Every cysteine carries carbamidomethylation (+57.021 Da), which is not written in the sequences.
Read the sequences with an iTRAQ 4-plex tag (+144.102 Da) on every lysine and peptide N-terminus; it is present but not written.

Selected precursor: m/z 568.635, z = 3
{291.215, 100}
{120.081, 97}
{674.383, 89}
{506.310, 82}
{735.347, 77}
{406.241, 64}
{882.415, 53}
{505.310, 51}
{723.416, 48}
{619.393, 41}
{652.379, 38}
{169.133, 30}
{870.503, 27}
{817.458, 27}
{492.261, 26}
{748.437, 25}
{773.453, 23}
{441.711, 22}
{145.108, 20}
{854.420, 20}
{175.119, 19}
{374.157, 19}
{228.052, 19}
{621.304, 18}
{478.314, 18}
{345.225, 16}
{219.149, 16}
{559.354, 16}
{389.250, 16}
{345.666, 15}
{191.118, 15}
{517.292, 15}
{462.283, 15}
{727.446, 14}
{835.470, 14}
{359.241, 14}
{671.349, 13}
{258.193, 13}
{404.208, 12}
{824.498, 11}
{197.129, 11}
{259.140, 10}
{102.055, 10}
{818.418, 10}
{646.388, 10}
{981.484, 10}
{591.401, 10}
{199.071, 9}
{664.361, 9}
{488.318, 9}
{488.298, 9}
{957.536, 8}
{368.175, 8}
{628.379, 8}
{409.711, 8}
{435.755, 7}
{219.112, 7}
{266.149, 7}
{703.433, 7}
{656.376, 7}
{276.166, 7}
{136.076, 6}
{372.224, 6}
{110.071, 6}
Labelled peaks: y1 +K (291.215); y2 +D (406.241); y3 +V (505.310); y4 +F (652.379); y5 +A (723.416); b2 +TV (345.225); b3 +M(ox) (492.261); b4 +E (621.304); b5 +N (735.347); b6 +F (882.415); b7 +V (981.484); b5-CH4SO (671.349); b6-CH4SO (818.418); a6 (854.420); internal-AF-CO (191.118); internal-AF (219.112); immonium E (102.055); immonium F (120.081); tag ion (145.108)
Proposed sequence: TVM(ox)ENFVAFVDK, probability 0.99
PTMs: oxidation on M3; Elemental formula: C72[13C]6H122N16[15N]2O22S; Calculated monoisotopic mass: 1702.8844 Da; Matched intensity: 47%; Cleavages seen: 10 of 11; Source protein: Albumin (ALB, P02769); Position in protein: 569-580; Organism: Bos taurus; Order not fixed by the main ion series: T1-V2

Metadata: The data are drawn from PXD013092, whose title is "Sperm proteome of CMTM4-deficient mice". Organism of origin: Mus musculus. Sample details: material: sperm; itraq mix: Cmtm4 knockout and wild type. The digestion used trypsin. These spectra were measured on Q Exactive.